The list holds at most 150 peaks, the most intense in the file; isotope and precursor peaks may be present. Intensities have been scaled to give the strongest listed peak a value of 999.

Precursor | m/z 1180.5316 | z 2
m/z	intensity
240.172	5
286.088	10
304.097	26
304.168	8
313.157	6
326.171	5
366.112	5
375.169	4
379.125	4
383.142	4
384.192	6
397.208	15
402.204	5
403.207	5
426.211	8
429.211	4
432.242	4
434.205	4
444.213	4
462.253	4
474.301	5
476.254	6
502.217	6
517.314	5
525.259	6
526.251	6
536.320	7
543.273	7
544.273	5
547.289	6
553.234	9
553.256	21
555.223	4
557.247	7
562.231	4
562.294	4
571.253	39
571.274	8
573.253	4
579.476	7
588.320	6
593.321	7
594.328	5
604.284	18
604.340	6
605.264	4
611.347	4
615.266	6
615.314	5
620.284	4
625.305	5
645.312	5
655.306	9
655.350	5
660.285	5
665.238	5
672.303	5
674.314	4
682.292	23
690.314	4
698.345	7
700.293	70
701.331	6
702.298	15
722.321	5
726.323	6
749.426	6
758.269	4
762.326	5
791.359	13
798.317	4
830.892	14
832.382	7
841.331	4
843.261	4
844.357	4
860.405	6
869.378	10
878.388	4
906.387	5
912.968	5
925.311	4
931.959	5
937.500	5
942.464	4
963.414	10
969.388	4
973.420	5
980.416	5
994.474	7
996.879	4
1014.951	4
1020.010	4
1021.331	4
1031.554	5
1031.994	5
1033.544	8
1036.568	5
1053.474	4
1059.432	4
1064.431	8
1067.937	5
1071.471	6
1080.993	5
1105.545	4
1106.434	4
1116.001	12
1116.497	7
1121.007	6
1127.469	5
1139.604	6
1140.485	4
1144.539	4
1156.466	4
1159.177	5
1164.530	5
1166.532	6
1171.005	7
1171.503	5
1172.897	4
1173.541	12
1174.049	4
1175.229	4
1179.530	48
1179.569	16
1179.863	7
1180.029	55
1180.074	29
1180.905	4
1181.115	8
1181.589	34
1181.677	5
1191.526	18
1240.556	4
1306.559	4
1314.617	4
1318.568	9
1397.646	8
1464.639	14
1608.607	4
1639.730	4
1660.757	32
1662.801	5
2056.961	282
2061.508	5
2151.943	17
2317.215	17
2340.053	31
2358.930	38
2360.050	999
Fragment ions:
y6 791.359
y7 +D 906.387
y8 +G 963.414
y10 +DL 1191.526
y12 +C(+71.04)V 1464.639
y14 +PV 1660.757
y14 2+ 830.892
y18 2056.961
y19 2+ +C(+71.04) 1116.001
b2 +EC(+71.04) 304.097
b5 +PGI 571.253
b6 +E 700.293
b12 1397.646
b2-H2O 286.088
b3-H2O 383.142
b6-H2O 682.292
a6 672.303
prec 2360.050
int. EPV 326.171
int. PGIE 397.208
y19 2+ isotope 1116.497
Candidates: {"EC(+71.04)PGIEPVC(+71.04)VDLGDWEATER": "90%"}
Modifications: propionamide on C2 and propionamide on C9
Share of listed intensity explained: 63%
Cleavages seen: 9 of 19
Protein: L-xylulose reductase (DCXR, Q7Z4W1)
Taxon: Homo sapiens
Residues whose order the peaks leave open: P3-I5, P7-V8, C9-V10, D11-L12, W15-R20

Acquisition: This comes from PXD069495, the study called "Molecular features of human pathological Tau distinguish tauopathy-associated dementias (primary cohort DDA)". The analysed material came from Homo sapiens. Recorded for this sample: material: cerebral cortex; clinical group: Alzheimer disease; extract: sarkosyl-insoluble fraction. Proteins were proteolysed with trypsin. Note that the instrument was timsTOF Pro.